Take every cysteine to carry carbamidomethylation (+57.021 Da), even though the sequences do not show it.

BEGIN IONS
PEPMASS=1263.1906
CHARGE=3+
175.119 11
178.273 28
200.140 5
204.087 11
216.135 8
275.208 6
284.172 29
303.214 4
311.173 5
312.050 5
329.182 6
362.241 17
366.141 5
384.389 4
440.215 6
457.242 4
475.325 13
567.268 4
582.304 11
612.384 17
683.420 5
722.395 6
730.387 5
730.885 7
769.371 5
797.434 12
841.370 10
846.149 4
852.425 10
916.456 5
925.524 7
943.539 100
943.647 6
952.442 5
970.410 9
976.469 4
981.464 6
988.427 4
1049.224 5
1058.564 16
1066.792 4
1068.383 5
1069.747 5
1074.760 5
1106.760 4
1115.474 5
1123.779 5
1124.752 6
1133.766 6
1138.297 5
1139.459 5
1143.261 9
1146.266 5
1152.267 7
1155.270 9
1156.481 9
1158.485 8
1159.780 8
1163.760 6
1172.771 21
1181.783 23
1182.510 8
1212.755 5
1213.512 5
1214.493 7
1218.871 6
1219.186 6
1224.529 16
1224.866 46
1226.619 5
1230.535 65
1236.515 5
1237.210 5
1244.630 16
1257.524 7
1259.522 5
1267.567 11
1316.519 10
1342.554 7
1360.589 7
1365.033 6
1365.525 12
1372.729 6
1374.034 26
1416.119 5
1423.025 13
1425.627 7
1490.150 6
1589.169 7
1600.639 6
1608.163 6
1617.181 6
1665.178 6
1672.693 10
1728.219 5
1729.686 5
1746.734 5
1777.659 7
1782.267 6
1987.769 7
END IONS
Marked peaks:
y_2 +KK 275.208
y_3 +S 362.241
y_4 +L 475.325
y_5 +H 612.384
y_6 +A 683.420
y_8 +PY 943.539
y_9 +D 1058.564
y_11 +AD 1244.630
y_12 +K 1372.729
y_13^2+ +S 730.387
y_17^2+ 916.456
y_23^2+ 1267.567
y_25^2+ +GE 1360.589
b_2 +KA 200.140
b_3 +E 329.182
b_4 +Q 457.242
b_9 1068.383
b_25^2+ 1365.525
b_26^2+ +D 1423.025
y_8-H2O 925.524
y_11-H2O 1226.619
y_26-H2O^2+ 1416.119
y_30-H3PO4^2+ 1617.181
b_3-H2O 311.173
b_4-NH3 440.215
b_8-H3PO4 841.370
b_9-H3PO4 970.410
b_11-H3PO4 1156.481
b_12-H3PO4 1213.512
b_13-H3PO4 1342.554
b_15-H3PO4 1600.639
b_16-H3PO4 1729.686
b_18-H3PO4 1987.769
b_25-H3PO4^2+ 1316.519
b_26-H3PO4^2+ 1374.034
p-H3PO4^3+ 1230.535
p-NH3^3+ 1257.524
SK internal 216.135
PYAHL internal 582.304
y_13^2+ isotope 730.885
Possible sequences:
* KAEQGS[Phospho]EEEGEGEEEEEEGGESKADDPYAHLSKK: firm, 99%
Modifications: phosphorylation on S6
Chemical formula: C151H232N41O71P
Intensity explained: 50%
Bond coverage: 16 of 33
Precursor neutral mass: 3786.550 Da
Stretches of unproven order: K1-A2, G5-E9, G10-E11, G12-E17, E18-E21, A24-D25, P27-Y28

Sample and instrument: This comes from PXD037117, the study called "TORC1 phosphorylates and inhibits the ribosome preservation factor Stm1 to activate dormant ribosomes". The study covers Saccharomyces cerevisiae and Homo sapiens. Recorded for this sample: extract: phosphopeptides (Fe(III)-IMAC enrichment). Acquisition instrument: Orbitrap Fusion Lumos.